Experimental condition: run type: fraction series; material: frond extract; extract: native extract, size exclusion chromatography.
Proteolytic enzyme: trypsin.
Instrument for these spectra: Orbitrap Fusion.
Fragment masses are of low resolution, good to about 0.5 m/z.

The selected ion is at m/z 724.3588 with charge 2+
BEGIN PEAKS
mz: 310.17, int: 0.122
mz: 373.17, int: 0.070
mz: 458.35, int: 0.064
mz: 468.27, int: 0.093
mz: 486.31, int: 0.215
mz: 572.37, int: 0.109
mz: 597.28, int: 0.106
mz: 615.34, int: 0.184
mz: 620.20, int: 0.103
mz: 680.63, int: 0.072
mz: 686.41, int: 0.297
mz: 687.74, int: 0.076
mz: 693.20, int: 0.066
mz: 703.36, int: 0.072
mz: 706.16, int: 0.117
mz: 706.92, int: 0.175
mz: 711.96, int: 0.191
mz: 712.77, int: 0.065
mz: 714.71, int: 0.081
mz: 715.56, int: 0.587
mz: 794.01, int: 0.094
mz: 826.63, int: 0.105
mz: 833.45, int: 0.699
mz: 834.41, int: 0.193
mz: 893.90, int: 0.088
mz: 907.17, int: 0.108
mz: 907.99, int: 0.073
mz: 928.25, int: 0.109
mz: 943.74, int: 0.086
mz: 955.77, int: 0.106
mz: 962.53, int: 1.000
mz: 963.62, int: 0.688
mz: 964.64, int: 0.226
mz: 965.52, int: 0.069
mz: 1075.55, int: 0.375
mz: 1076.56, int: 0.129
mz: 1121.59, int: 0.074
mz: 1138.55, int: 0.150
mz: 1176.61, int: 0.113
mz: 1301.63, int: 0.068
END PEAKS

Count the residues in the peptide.
It contains 12 residues.

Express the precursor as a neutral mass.
1446.703 Da = 2 × (m/z − 1.00728).

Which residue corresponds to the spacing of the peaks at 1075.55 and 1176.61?
The gap comes to 101.06. The residue that fits is threonine (T), residue mass 101.05.

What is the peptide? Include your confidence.
VGDTLEFNYVYK
Posterior probability: 99%
Next best: n/a

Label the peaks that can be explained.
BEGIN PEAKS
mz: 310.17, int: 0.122 [y2]
mz: 373.17, int: 0.070 [b4]
mz: 458.35, int: 0.064 [a5]
mz: 468.27, int: 0.093 [b5-H2O]
mz: 486.31, int: 0.215 [b5]
mz: 572.37, int: 0.109 [y4]
mz: 597.28, int: 0.106 [b6-H2O]
mz: 615.34, int: 0.184 [b6]
mz: 620.20, int: 0.103 [?]
mz: 680.63, int: 0.072 [?]
mz: 686.41, int: 0.297 [y5]
mz: 687.74, int: 0.076 [?]
mz: 693.20, int: 0.066 [?]
mz: 703.36, int: 0.072 [?]
mz: 706.16, int: 0.117 [?]
mz: 706.92, int: 0.175 [?]
mz: 711.96, int: 0.191 [?]
mz: 712.77, int: 0.065 [?]
mz: 714.71, int: 0.081 [?]
mz: 715.56, int: 0.587 [precursor-H2O²⁺]
mz: 794.01, int: 0.094 [?]
mz: 826.63, int: 0.105 [?]
mz: 833.45, int: 0.699 [y6]
mz: 834.41, int: 0.193 [y6+i]
mz: 893.90, int: 0.088 [?]
mz: 907.17, int: 0.108 [?]
mz: 907.99, int: 0.073 [?]
mz: 928.25, int: 0.109 [?]
mz: 943.74, int: 0.086 [?]
mz: 955.77, int: 0.106 [?]
mz: 962.53, int: 1.000 [y7]
mz: 963.62, int: 0.688 [y7+i]
mz: 964.64, int: 0.226 [?]
mz: 965.52, int: 0.069 [?]
mz: 1075.55, int: 0.375 [y8]
mz: 1076.56, int: 0.129 [y8+i]
mz: 1121.59, int: 0.074 [b10-NH3]
mz: 1138.55, int: 0.150 [b10]
mz: 1176.61, int: 0.113 [y9]
mz: 1301.63, int: 0.068 [b11]
END PEAKS